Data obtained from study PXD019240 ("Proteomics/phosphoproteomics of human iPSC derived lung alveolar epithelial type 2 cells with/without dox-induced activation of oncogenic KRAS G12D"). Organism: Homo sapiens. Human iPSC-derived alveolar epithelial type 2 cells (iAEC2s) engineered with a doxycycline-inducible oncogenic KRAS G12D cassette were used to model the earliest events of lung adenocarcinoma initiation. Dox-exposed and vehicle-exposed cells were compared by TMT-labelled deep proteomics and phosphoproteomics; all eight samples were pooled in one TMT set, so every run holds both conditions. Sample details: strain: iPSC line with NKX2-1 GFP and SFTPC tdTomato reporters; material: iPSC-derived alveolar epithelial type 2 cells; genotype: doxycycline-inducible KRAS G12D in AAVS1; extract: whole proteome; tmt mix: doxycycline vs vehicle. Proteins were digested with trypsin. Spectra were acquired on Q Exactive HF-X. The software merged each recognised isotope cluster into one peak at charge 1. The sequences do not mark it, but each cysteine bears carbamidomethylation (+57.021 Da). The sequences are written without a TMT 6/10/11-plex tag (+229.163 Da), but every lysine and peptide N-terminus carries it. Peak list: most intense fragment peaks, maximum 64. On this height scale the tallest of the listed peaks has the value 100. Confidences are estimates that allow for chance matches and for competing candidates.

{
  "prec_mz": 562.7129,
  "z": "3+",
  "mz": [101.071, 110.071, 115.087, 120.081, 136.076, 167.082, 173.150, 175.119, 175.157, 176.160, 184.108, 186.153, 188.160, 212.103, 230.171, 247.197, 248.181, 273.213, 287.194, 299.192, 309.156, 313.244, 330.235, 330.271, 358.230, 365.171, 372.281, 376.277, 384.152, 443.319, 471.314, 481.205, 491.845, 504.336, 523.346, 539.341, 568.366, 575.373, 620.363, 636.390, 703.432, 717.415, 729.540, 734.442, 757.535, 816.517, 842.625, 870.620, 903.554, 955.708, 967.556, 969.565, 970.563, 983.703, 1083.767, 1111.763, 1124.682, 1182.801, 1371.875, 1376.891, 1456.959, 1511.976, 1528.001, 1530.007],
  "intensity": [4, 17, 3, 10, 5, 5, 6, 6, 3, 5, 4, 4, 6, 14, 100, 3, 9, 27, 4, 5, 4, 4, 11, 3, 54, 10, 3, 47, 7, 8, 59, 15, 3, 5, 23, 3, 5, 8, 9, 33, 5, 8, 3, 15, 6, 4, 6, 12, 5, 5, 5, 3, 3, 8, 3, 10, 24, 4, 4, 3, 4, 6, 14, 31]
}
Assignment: GIKLLQAQK (99%)
Calculated mass: 1685.1172 Da | Mass error: -0.2 ppm | Explained intensity: 32% | Cleavages seen: 7 of 8 | Protein: Spectrin alpha chain, non-erythrocytic 1 (SPTAN1, Q13813) | Residues: 142-150 | Organism: Homo sapiens | Measured neutral mass: 1685.117 Da | Order taken from the database: I2-K3
Peak identities: 101.071 is imm. Q | 230.171 is cleaved tag | 287.194 is b1 | 372.281 is a2 | 376.277 is y1 | 504.336 is y2 | 575.373 is y3 | 703.432 is y4 | 729.540 is a3 | 757.535 is b3 | 816.517 is y5 | 842.625 is a4 | 870.620 is b4 | 955.708 is a5 | 983.703 is b5 | 1083.767 is a6 | 1111.763 is b6 | 1182.801 is b7